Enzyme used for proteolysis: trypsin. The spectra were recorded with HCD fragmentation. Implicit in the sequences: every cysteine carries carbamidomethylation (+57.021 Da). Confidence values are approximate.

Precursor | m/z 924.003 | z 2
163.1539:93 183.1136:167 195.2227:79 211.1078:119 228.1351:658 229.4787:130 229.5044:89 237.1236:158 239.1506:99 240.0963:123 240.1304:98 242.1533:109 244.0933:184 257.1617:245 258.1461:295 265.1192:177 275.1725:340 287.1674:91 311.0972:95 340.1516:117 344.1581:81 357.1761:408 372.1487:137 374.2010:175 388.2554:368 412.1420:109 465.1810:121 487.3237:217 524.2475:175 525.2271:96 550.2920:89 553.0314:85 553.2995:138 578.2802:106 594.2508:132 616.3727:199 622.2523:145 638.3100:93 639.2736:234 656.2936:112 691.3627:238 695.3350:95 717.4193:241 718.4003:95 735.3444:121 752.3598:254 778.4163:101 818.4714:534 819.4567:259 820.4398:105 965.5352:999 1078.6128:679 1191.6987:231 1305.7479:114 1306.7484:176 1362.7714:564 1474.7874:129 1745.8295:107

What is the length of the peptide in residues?
16 residues.

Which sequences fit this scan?
LNEQGNLLFTTEVIQK [0.99]

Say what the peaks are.
965.5352 y8
1078.6128 y9
228.1351 b2
1362.7714 y12
818.4714 y7
357.1761 b3
388.2554 y3
275.1725 y2
258.1461 y2-NH3
752.3598 b7-NH3
257.1617 y2-H2O
717.4193 y6
639.2736 b6-NH3
1191.6987 y10
487.3237 y4
616.3727 y5
244.0933 int(NE)
1306.7484 y11 M+1
524.2475 b5-H2O
211.1078 b2-NH3
340.1516 b3-NH3
1305.7479 y11
656.2936 b6
242.1533 int(IQ)
525.2271 b5-NH3

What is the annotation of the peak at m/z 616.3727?
The identity of the m/z 616.3727 peak is y5: the last 5 residues (EVIQK), charge 1+.

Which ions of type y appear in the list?
y2, y3, y4, y5, y6, y7, y8, y9, y10, y11 and y12.

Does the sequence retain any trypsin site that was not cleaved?
No missed sites.

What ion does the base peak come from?
You are looking at y8 at m/z 965.5352, which corresponds to the last 8 residues (FTTEVIQK), charge 1+.